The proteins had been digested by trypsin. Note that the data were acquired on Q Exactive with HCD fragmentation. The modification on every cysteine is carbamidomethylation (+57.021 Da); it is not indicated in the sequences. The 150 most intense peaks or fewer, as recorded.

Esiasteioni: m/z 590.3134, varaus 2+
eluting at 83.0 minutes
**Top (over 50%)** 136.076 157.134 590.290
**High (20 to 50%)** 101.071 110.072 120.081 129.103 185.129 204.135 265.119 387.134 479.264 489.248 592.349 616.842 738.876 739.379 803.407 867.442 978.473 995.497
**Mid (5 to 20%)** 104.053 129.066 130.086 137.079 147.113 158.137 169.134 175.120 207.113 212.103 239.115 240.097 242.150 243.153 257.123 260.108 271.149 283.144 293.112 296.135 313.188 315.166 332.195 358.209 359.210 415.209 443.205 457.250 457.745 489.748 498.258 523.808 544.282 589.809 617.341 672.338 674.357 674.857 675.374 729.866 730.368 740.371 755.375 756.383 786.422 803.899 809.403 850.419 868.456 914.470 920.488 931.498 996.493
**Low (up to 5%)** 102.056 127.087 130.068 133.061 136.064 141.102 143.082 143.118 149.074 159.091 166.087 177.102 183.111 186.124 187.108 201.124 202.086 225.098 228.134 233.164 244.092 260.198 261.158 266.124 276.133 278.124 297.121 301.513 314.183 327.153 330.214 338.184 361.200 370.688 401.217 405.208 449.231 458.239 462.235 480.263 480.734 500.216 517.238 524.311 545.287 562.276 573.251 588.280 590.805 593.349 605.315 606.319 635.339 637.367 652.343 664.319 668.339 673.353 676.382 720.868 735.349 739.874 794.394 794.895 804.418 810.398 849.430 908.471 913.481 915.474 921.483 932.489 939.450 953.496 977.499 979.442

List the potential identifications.
AIQQM(+15.99)LFQGK (confidence 0.99)

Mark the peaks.
| m/z | ion |
|---|---|
| 101.07 | Imm-Q |
| 104.05 | Imm-M |
| 120.08 | Imm-F |
| 129.10 | y1-H2O |
| 130.09 | y1-NH3 |
| 147.11 | y1 |
| 157.13 | a2 |
| 158.14 | a2 iso1 |
| 185.13 | b2 |
| 186.12 | y2-H2O |
| 187.11 | y2-NH3 |
| 204.14 | y2 |
| 313.19 | b3 |
| 314.18 | y3-H2O |
| 315.17 | y3-NH3 |
| 332.20 | y3 |
| 462.24 | y4-NH3 |
| 479.26 | y4 |
| 480.26 | y4 iso1 |
| 498.26 | y8²⁺ |
| 588.28 | b5 |
| 592.35 | y5 |
| 593.35 | y5 iso1 |
| 637.37 | b6-CH4SO |
| 739.38 | y6 |
| 850.42 | y7-NH3 |
| 867.44 | y7 |
| 931.50 | y8-CH4SO |
| 978.47 | y8-NH3 |
| 995.50 | y8 |
| 996.49 | y8 iso1 |